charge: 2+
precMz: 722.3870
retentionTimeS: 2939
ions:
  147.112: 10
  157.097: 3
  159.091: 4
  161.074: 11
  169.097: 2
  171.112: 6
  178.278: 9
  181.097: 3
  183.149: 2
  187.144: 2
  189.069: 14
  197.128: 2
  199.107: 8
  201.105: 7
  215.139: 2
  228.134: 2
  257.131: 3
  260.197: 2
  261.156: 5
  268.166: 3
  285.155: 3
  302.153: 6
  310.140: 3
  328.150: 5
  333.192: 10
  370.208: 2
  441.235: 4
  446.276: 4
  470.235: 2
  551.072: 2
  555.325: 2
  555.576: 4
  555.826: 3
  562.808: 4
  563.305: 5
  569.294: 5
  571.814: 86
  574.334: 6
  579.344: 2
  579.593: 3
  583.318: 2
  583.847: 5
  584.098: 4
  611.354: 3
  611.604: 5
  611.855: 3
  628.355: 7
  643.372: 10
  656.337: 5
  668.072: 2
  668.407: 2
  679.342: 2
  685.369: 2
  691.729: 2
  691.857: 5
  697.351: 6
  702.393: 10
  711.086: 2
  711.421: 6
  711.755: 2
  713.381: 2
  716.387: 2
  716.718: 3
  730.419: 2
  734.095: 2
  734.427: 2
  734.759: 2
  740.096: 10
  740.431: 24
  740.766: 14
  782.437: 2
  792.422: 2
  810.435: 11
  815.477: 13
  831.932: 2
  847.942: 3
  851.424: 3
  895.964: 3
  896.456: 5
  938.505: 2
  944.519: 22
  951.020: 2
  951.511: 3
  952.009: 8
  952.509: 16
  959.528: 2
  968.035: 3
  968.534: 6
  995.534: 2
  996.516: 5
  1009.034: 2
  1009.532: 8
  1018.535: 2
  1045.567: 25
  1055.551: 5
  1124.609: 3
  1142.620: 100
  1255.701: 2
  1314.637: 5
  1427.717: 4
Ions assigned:
147.112 y1
333.192 y2
446.276 y3
574.334 y4
702.393 y5
815.477 y6
944.519 y7
1045.567 y8
1142.620 y9
571.814 y9²⁺
1255.701 y10
628.355 y10²⁺
189.069 b2
302.153 b3
685.369 y5-NH3
1124.609 y9-H2O
562.808 y9-H2O²⁺
563.305 y9-NH3²⁺
161.074 a2
713.381 prec-H2O²⁺
171.112 int. PT-CO
181.097 int. PT-H2O
199.107 int. PT
310.140 int. PTE-H2O
328.150 int. PTE
370.208 int. LQQ
441.235 int. IPTE
569.294 int. PTELQ
697.351 int. PTELQQ
159.091 imm W
Candidate peptides:
1. GMIPTELQQLWK	confident, 99%
PTMs: none
Formula: C66H106N16O18S
Mass error: +0.2 ppm
Matched intensity: 57%
Backbone bonds with an ion: 10 of 11
Peptide ends: one end was not made by the enzyme
Residues the ladder does not order: G1-M2

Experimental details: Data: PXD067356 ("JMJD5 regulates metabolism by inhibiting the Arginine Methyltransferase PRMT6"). The study's record names Homo sapiens and Mus musculus. Recorded for this sample: genotype: JMJD5 catalytically dead mutant. For digestion, trypsin was used. Instrument: Orbitrap Fusion Lumos, HCD.